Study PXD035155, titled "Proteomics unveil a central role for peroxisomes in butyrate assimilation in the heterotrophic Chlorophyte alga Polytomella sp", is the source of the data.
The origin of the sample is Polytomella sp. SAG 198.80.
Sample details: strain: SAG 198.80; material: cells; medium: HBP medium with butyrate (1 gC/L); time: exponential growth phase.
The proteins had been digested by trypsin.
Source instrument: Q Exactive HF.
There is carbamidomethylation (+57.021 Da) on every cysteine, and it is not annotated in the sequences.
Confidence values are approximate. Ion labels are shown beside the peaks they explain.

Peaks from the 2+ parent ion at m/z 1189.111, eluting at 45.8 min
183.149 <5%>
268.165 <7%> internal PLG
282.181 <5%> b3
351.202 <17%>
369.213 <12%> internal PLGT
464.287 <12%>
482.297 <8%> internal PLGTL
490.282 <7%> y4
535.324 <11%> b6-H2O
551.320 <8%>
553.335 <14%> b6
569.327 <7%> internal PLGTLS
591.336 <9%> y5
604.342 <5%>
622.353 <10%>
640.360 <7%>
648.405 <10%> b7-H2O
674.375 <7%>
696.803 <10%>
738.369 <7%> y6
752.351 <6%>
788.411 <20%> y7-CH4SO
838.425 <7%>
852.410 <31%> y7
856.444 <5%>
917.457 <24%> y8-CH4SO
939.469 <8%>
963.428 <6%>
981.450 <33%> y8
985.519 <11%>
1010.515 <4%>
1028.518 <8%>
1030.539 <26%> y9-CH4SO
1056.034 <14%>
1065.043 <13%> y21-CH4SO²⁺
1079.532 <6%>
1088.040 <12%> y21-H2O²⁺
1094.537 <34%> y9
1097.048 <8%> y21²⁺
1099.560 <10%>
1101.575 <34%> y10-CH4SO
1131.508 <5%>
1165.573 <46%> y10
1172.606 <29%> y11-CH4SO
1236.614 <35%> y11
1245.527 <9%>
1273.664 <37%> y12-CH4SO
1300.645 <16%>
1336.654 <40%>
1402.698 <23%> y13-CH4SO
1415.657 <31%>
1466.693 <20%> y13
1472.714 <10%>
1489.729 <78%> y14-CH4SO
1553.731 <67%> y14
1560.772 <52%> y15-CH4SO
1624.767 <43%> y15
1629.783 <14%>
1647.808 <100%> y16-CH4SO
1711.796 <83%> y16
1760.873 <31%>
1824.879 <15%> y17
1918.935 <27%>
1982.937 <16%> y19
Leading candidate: ALPLGTLSASETAALENM[+15.9949]TTELK
Estimated probability: 0.99
Mods: oxidation on M18
Calculated mass: 2376.2094 Da
Bond coverage: 16 of 22
Observed mass: 2376.207 Da
Stretches of unproven order: A1-L2, G5-T6, E11-T12, T20-K23